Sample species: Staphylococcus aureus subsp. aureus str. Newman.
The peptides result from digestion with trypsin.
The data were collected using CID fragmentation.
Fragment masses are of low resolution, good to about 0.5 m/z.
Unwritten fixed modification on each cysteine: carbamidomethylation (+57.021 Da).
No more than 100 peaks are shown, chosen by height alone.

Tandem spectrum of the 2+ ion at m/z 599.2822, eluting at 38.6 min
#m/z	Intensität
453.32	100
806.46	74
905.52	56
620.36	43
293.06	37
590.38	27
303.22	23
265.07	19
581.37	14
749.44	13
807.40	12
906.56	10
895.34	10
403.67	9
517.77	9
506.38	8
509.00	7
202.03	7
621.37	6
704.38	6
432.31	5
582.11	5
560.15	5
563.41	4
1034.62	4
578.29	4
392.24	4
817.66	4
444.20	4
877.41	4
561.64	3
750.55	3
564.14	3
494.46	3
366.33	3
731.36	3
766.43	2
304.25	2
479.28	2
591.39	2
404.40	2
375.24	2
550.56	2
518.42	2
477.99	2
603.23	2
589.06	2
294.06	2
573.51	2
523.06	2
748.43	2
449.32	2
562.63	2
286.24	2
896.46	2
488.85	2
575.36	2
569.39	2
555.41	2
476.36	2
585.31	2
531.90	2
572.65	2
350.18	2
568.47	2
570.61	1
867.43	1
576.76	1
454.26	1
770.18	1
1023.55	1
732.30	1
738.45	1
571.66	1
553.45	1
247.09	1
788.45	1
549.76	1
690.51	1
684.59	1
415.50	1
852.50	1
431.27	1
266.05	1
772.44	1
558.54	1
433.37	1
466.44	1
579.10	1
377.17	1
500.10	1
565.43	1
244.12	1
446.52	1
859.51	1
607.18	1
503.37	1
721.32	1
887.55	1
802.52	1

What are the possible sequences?
- YEVGEGMEKR (confidence 0.99)

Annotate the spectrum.
y2 +KR (303.22) | y3 +E (432.31) | y4 +M (563.41) | y5 +G (620.36) | y6 +E (749.44) | y7 +G (806.46) | y7^2 (403.67) | y8 +V (905.52) | y8^2 (453.32) | y9 +E (1034.62) | y9^2 (517.77) | b2 +YE (293.06) | b3 +V (392.24) | b5 +GE (578.29) | b7 +GM (766.43) | b8 +E (895.34) | y6-H2O (731.36) | b8-H2O (877.41) | a2 (265.07) | parent-H2O^2 (590.38) | y3+i (433.37) | b5+i (579.10) | y5+i (621.37) | y6-H2O+i (732.30) | y6+i (750.55) | y7+i (807.40) | b8+i (896.46) | y8+i (906.56)